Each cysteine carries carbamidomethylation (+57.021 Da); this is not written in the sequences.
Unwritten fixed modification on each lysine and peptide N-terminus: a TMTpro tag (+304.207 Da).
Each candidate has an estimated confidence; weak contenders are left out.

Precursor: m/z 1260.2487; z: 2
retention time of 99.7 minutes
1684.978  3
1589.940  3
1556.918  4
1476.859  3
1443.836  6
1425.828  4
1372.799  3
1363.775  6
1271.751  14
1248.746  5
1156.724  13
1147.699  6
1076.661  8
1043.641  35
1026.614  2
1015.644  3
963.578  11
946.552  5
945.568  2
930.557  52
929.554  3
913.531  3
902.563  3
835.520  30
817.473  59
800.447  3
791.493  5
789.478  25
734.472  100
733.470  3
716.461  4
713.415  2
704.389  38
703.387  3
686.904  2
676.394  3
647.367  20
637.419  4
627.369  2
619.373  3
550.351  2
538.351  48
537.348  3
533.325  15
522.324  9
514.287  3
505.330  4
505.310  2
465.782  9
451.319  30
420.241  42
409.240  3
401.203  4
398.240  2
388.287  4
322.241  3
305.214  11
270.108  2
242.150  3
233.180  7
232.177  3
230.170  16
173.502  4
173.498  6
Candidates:
1. DLNGILLLDTALQTPVSK (99%)
Modifications: only the fixed ones; Elemental formula: C101[13C]14H197N23[15N]4O34; Calculated mass: 2518.4867 Da; Mass error: -1.5 ppm; Backbone bonds with an ion: 17 of 17; From protein: Dual E2 ubiquitin-conjugating enzyme/E3 ubiquitin-protein ligase BIRC6 (Birc6, A0A0G2JZ53); Protein positions: 199-216
Ions assigned:
1684.978  3 = b_13
1589.940  3 = y_12
1556.918  4 = b_12
1476.859  3 = y_11
1443.836  6 = b_11
1425.828  4 = b_11-H2O
1372.799  3 = b_10
1363.775  6 = y_10
1271.751  14 = b_9
1248.746  5 = y_9
1156.724  13 = b_8
1147.699  6 = y_8
1076.661  8 = y_7
1043.641  35 = b_7
1026.614  2 = b_7-NH3
1015.644  3 = a_7
963.578  11 = y_6
946.552  5 = y_6-NH3
945.568  2 = y_6-H2O
930.557  52 = b_6
929.554  3 = ?
913.531  3 = b_6-NH3
902.563  3 = a_6
835.520  30 = y_5
817.473  59 = b_5
800.447  3 = b_5-NH3
791.493  5 = ?
789.478  25 = a_5
734.472  100 = y_4
733.470  3 = ?
716.461  4 = y_4-H2O
713.415  2 = ?
704.389  38 = b_4
703.387  3 = ?
686.904  2 = ?
676.394  3 = a_4
647.367  20 = b_3
637.419  4 = y_3
627.369  2 = ?
619.373  3 = a_3
550.351  2 = ?
538.351  48 = y_2
537.348  3 = ?
533.325  15 = b_2
522.324  9 = ?
514.287  3 = ?
505.330  4 = a_2
505.310  2 = ?
465.782  9 = ?
451.319  30 = y_1
420.241  42 = b_1
409.240  3 = ?
401.203  4 = LDTA internal
398.240  2 = LNGI internal
388.287  4 = ?
322.241  3 = ?
305.214  11 = tag ion
270.108  2 = ?
242.150  3 = LQ internal
233.180  7 = ?
232.177  3 = ?
230.170  16 = ?
173.502  4 = ?
173.498  6 = ?

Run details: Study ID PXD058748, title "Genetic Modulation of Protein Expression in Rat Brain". The specimen is from Rattus norvegicus. Sample details: material: whole brain. The protease used was trypsin. Measured on Orbitrap Fusion (HCD).